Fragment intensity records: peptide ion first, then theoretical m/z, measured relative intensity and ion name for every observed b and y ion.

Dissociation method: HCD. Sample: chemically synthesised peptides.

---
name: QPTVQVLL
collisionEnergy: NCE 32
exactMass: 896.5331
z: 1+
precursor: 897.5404
ms2:
  - {mz: 226.12, intensity: 23, ion: "b2"}
  - {mz: 245.19, intensity: 8, ion: "y2"}
  - {mz: 327.17, intensity: 23, ion: "b3"}
  - {mz: 344.25, intensity: 2, ion: "y3"}
  - {mz: 426.23, intensity: 100, ion: "b4"}
  - {mz: 472.31, intensity: 12, ion: "y4"}
  - {mz: 554.29, intensity: 50, ion: "b5"}
  - {mz: 653.36, intensity: 46, ion: "b6"}
  - {mz: 766.45, intensity: 31, ion: "b7"}
  - {mz: 769.48, intensity: 4, ion: "y7"}

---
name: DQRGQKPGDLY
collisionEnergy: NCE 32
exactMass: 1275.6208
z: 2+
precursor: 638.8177
ms2:
  - {mz: 182.08, intensity: 7, ion: "y1"}
  - {mz: 244.09, intensity: 5, ion: "b2"}
  - {mz: 295.17, intensity: 8, ion: "y2"}
  - {mz: 357.19, intensity: 2, ion: "b6++"}
  - {mz: 400.19, intensity: 8, ion: "b3"}
  - {mz: 405.71, intensity: 6, ion: "b7++"}
  - {mz: 434.23, intensity: 25, ion: "b8++"}
  - {mz: 457.22, intensity: 4, ion: "b4"}
  - {mz: 491.74, intensity: 54, ion: "b9++"}
  - {mz: 517.27, intensity: 3, ion: "y9++"}
  - {mz: 548.28, intensity: 30, ion: "b10++"}
  - {mz: 564.27, intensity: 50, ion: "y5"}
  - {mz: 581.30, intensity: 100, ion: "y10++"}
  - {mz: 585.27, intensity: 26, ion: "b5"}
  - {mz: 692.36, intensity: 7, ion: "y6"}
  - {mz: 713.37, intensity: 71, ion: "b6"}
  - {mz: 867.44, intensity: 8, ion: "b8"}
  - {mz: 877.44, intensity: 3, ion: "y8"}
  - {mz: 982.47, intensity: 12, ion: "b9"}
  - {mz: 1033.54, intensity: 1, ion: "y9"}
  - {mz: 1095.55, intensity: 1, ion: "b10"}

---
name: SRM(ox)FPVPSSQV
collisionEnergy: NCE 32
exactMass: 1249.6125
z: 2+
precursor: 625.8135
ms2:
  - {mz: 118.09, intensity: 2, ion: "y1"}
  - {mz: 246.14, intensity: 7, ion: "y2"}
  - {mz: 318.15, intensity: 10, ion: "b5++"}
  - {mz: 333.18, intensity: 5, ion: "y3"}
  - {mz: 367.69, intensity: 4, ion: "b6++"}
  - {mz: 391.18, intensity: 2, ion: "b3"}
  - {mz: 416.21, intensity: 5, ion: "b7++"}
  - {mz: 420.21, intensity: 1, ion: "y4"}
  - {mz: 459.73, intensity: 2, ion: "b8++"}
  - {mz: 517.26, intensity: 32, ion: "y5"}
  - {mz: 538.24, intensity: 11, ion: "b4"}
  - {mz: 635.30, intensity: 4, ion: "b5"}
  - {mz: 713.38, intensity: 1, ion: "y7"}
  - {mz: 734.37, intensity: 100, ion: "b6"}
  - {mz: 918.45, intensity: 9, ion: "b8"}
  - {mz: 1005.48, intensity: 7, ion: "b9"}
  - {mz: 1133.54, intensity: 3, ion: "b10"}

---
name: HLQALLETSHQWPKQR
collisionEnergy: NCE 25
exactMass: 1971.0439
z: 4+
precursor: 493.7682
ms2:
  - {mz: 175.12, intensity: 3, ion: "y1"}
  - {mz: 251.15, intensity: 8, ion: "b2"}
  - {mz: 282.17, intensity: 12, ion: "b5++"}
  - {mz: 338.71, intensity: 6, ion: "b6++"}
  - {mz: 356.19, intensity: 6, ion: "y8+++"}
  - {mz: 379.21, intensity: 3, ion: "b3"}
  - {mz: 389.87, intensity: 10, ion: "y9+++"}
  - {mz: 403.23, intensity: 3, ion: "b7++"}
  - {mz: 432.89, intensity: 10, ion: "y10+++"}
  - {mz: 450.25, intensity: 57, ion: "b4"}
  - {mz: 470.58, intensity: 20, ion: "y11+++"}
  - {mz: 490.26, intensity: 20, ion: "y7++"}
  - {mz: 528.33, intensity: 11, ion: "y4"}
  - {mz: 533.78, intensity: 30, ion: "y8++"}
  - {mz: 563.33, intensity: 62, ion: "b5"}
  - {mz: 574.64, intensity: 3, ion: "y14+++"}
  - {mz: 584.30, intensity: 75, ion: "y9++"}
  - {mz: 612.34, intensity: 7, ion: "y15+++"}
  - {mz: 648.83, intensity: 100, ion: "y10++"}
  - {mz: 676.41, intensity: 19, ion: "b6"}
  - {mz: 705.37, intensity: 71, ion: "y11++"}
  - {mz: 714.40, intensity: 6, ion: "y5"}
  - {mz: 797.43, intensity: 2, ion: "y13++"}
  - {mz: 805.46, intensity: 6, ion: "b7"}

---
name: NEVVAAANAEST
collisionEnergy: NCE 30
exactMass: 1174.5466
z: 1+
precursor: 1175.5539
ms2:
  - {mz: 244.09, intensity: 53, ion: "b2"}
  - {mz: 343.16, intensity: 100, ion: "b3"}
  - {mz: 442.23, intensity: 46, ion: "b4"}
  - {mz: 513.27, intensity: 27, ion: "b5"}
  - {mz: 584.30, intensity: 37, ion: "b6"}
  - {mz: 655.34, intensity: 18, ion: "b7"}
  - {mz: 769.38, intensity: 11, ion: "b8"}
  - {mz: 840.42, intensity: 31, ion: "b9"}

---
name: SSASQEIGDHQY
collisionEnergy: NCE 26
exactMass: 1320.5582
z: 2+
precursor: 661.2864
ms2:
  - {mz: 175.07, intensity: 19, ion: "b2"}
  - {mz: 182.08, intensity: 4, ion: "y1"}
  - {mz: 246.11, intensity: 11, ion: "b3"}
  - {mz: 310.14, intensity: 5, ion: "y2"}
  - {mz: 333.14, intensity: 16, ion: "b4"}
  - {mz: 447.20, intensity: 13, ion: "y3"}
  - {mz: 461.20, intensity: 9, ion: "b5"}
  - {mz: 495.22, intensity: 8, ion: "y8++"}
  - {mz: 538.74, intensity: 11, ion: "y9++"}
  - {mz: 562.23, intensity: 12, ion: "y4"}
  - {mz: 570.75, intensity: 6, ion: "b11++"}
  - {mz: 574.25, intensity: 13, ion: "y10++"}
  - {mz: 590.24, intensity: 23, ion: "b6"}
  - {mz: 617.77, intensity: 5, ion: "y11++"}
  - {mz: 619.25, intensity: 100, ion: "y5"}
  - {mz: 703.33, intensity: 13, ion: "b7"}
  - {mz: 732.33, intensity: 60, ion: "y6"}
  - {mz: 861.37, intensity: 56, ion: "y7"}
  - {mz: 875.37, intensity: 2, ion: "b9"}
  - {mz: 989.43, intensity: 30, ion: "y8"}
  - {mz: 1012.43, intensity: 4, ion: "b10"}
  - {mz: 1076.46, intensity: 59, ion: "y9"}
  - {mz: 1140.49, intensity: 2, ion: "b11"}
  - {mz: 1147.50, intensity: 24, ion: "y10"}

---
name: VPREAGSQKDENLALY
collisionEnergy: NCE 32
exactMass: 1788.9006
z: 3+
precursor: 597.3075
ms2:
  - {mz: 182.08, intensity: 100, ion: "y1"}
  - {mz: 197.13, intensity: 2, ion: "b2"}
  - {mz: 295.17, intensity: 50, ion: "y2"}
  - {mz: 353.23, intensity: 5, ion: "b3"}
  - {mz: 477.26, intensity: 2, ion: "b9++"}
  - {mz: 482.27, intensity: 4, ion: "b4"}
  - {mz: 534.78, intensity: 11, ion: "b10++"}
  - {mz: 553.31, intensity: 10, ion: "b5"}
  - {mz: 590.80, intensity: 1, ion: "y10++"}
  - {mz: 599.30, intensity: 13, ion: "b11++"}
  - {mz: 610.33, intensity: 7, ion: "b6"}
  - {mz: 654.83, intensity: 6, ion: "y12++"}
  - {mz: 656.32, intensity: 85, ion: "b12++"}
  - {mz: 697.36, intensity: 9, ion: "b7"}
  - {mz: 712.86, intensity: 55, ion: "b13++"}
  - {mz: 748.38, intensity: 64, ion: "b14++"}
  - {mz: 804.92, intensity: 13, ion: "b15++"}
  - {mz: 825.42, intensity: 20, ion: "b8"}
  - {mz: 953.52, intensity: 5, ion: "b9"}
  - {mz: 1068.54, intensity: 5, ion: "b10"}
  - {mz: 1197.59, intensity: 2, ion: "b11"}
  - {mz: 1311.63, intensity: 1, ion: "b12"}

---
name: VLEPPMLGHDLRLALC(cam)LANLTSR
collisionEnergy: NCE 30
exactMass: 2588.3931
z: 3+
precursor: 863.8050
ms2:
  - {mz: 213.16, intensity: 40, ion: "b2"}
  - {mz: 342.20, intensity: 9, ion: "b3"}
  - {mz: 661.36, intensity: 6, ion: "y6"}
  - {mz: 750.94, intensity: 37, ion: "y13++"}
  - {mz: 808.45, intensity: 3, ion: "y14++"}
  - {mz: 876.98, intensity: 6, ion: "y15++"}
  - {mz: 905.49, intensity: 26, ion: "y16++"}
  - {mz: 934.48, intensity: 6, ion: "y8"}
  - {mz: 962.03, intensity: 9, ion: "y17++"}
  - {mz: 1027.55, intensity: 6, ion: "y18++"}
  - {mz: 1076.08, intensity: 43, ion: "y19++"}
  - {mz: 1124.61, intensity: 100, ion: "y20++"}
  - {mz: 1189.13, intensity: 23, ion: "y21++"}